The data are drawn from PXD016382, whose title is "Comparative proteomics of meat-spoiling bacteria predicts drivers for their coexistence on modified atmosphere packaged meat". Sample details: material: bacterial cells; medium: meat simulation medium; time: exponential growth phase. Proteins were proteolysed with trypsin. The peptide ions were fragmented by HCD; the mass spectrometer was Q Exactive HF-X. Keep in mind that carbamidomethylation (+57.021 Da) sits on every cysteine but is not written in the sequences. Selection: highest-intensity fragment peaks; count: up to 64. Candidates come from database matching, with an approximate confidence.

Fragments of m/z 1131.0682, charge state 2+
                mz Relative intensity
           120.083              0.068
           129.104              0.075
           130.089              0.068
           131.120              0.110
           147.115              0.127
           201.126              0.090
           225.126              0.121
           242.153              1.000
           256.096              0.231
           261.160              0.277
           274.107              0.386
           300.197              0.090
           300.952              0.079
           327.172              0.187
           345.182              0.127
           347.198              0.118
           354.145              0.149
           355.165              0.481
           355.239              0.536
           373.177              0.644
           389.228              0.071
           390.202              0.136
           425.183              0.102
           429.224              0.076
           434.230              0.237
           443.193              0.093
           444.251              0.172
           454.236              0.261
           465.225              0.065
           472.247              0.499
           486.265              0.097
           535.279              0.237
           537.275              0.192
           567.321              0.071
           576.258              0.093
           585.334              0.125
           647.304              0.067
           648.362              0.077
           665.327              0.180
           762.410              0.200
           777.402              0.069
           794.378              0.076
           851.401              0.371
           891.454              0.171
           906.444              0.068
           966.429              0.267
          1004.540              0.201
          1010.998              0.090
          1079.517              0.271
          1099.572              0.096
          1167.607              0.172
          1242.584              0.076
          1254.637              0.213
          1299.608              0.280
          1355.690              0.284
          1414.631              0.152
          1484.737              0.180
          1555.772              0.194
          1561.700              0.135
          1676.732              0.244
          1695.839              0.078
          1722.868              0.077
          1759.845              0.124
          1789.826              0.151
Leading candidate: IQLFGM[+15.9949]AETSYLENLTSAEK - almost certain
Calculated monoisotopic mass: 2260.0933 Da | Precursor error: +12.6 ppm | Intensity explained: 39% | Bonds covered: 16 of 19 | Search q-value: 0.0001 | Protein's organism: Brochothrix thermosphacta | Precursor neutral mass: 2260.122 Da
Matched peaks: 120.083 is F immonium | 129.104 is y1-H2O | 130.089 is y1-NH3 | 147.115 is y1 | 225.126 is b2-NH3 | 242.153 is b2 | 347.198 is y3 | 355.239 is b3 | 434.230 is y4 | 465.225 is int(LFGM[+15.9949]) | 535.279 is y5 | 648.362 is y6 | 762.410 is y7 | 777.402 is b7 | 891.454 is y8 | 906.444 is b8 | 1004.540 is y9 | 1167.607 is y10 | 1254.637 is y11 | 1355.690 is y12 | 1484.737 is y13 | 1555.772 is y14 | 1695.839 is y16-CH4SO | 1759.845 is y16
Probable second peptide in the scan: GDTVVIDFDGYLDGEQFEGGK [z=2] - 261.160 is y3 | 274.107 is b3 | 373.177 is b4 | 390.202 is y4 | 472.247 is b5 | 537.275 is y5 | 585.334 is b6 | 794.378 is y7 | 851.401 is y8 | 966.429 is y9 | 1079.517 is y10 | 1242.584 is y11 | 1299.608 is y12 | 1414.631 is y13 | 1561.700 is y14 | 1676.732 is y15 | 1789.826 is y16